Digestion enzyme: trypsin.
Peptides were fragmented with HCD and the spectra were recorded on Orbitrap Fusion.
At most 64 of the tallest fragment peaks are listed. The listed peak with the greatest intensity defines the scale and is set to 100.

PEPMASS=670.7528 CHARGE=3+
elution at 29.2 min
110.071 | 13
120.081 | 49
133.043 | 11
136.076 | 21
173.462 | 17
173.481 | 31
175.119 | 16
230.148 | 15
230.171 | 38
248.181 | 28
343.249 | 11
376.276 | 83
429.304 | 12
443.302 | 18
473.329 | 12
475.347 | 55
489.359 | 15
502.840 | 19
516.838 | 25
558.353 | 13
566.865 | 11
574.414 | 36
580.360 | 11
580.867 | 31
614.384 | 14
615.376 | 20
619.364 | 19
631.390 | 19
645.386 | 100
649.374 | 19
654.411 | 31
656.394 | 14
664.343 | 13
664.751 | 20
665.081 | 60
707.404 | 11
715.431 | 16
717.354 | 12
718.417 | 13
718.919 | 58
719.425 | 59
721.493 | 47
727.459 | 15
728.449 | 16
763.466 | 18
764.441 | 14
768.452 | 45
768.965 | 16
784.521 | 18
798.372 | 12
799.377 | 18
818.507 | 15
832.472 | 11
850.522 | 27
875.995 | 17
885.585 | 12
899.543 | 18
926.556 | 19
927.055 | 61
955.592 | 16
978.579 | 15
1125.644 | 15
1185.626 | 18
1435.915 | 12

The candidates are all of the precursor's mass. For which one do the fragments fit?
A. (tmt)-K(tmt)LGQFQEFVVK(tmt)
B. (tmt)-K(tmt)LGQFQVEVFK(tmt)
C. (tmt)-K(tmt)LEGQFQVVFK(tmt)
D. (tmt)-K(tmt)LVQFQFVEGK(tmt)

Option A. For the b and y ions, the match counts are 14 for A, 8 for B, 3 for C and 1 for D.

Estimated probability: 0.99
Peaks accounted for:
376.276	y1
475.347	y2
574.414	y3
721.493	y4
850.522	y5
978.579	y6
1125.644	y7
885.585	b4
443.302	b4 2+
516.838	b5 2+
580.867	b6 2+
645.386	b7 2+
718.919	b8 2+
768.452	b9 2+
664.751	precursor-H2O 3+
665.081	precursor-NH3 3+
120.081	imm. F
230.171	intact tag
719.425	b8 2+ 13C